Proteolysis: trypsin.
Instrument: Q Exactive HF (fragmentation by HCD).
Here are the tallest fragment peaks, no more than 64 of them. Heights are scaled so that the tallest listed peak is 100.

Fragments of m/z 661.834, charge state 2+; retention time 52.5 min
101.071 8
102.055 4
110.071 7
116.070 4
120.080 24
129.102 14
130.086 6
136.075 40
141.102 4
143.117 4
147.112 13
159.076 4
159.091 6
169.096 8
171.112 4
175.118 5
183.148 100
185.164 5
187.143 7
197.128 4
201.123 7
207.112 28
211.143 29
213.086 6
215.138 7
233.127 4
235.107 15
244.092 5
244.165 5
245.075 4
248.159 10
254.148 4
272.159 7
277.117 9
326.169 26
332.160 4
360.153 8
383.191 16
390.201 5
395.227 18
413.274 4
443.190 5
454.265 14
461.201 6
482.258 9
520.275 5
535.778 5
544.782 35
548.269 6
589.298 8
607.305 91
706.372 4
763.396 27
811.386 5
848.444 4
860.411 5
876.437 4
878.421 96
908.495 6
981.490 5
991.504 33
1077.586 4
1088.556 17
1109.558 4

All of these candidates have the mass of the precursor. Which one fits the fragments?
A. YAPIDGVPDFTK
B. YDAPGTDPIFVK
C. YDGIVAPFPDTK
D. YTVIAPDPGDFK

Option A.

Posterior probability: 0.99
Annotation:
mz,ion
147.112,y1
248.159,y2
395.227,y3
607.305,y5
706.372,y6
763.396,y7
878.421,y8
991.504,y9
1088.556,y10
544.782,y10++
235.107,b2
332.160,b3
129.102,y1-H2O
130.086,y1-NH3
589.298,y5-H2O
860.411,y8-H2O
535.778,y10-H2O++
207.112,a2
141.102,int. AP-CO
169.096,int. AP
183.148,int. PI-CO
197.128,int. VP
211.143,int. PI
213.086,int. PD
254.148,int. GVP
326.169,int. PID
360.153,int. PDF
383.191,int. PIDG
461.201,int. PDFT
482.258,int. PIDGV
120.080,imm. F
136.075,imm. Y